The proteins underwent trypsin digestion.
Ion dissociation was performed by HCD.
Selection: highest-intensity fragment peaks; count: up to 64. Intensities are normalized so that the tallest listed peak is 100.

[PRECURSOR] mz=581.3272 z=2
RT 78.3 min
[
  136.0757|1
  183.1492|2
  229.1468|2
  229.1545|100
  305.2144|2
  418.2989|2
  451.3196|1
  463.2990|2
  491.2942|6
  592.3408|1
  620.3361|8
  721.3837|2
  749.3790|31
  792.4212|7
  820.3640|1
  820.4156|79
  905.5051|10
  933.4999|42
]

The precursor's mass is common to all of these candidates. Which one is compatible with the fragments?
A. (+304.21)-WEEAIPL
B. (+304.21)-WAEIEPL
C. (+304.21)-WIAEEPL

The answer is A. Matched b and y ion counts: 6 for A, 3 for B and 3 for C.

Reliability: strong, 95%
Fragment matches:
- 229.1545: y(2)
- 491.2942: b(1)
- 620.3361: b(2)
- 749.3790: b(3)
- 820.4156: b(4)
- 933.4999: b(5)
- 463.2990: a(1)
- 592.3408: a(2)
- 721.3837: a(3)
- 792.4212: a(4)
- 905.5051: a(5)
- 305.2144: whole tag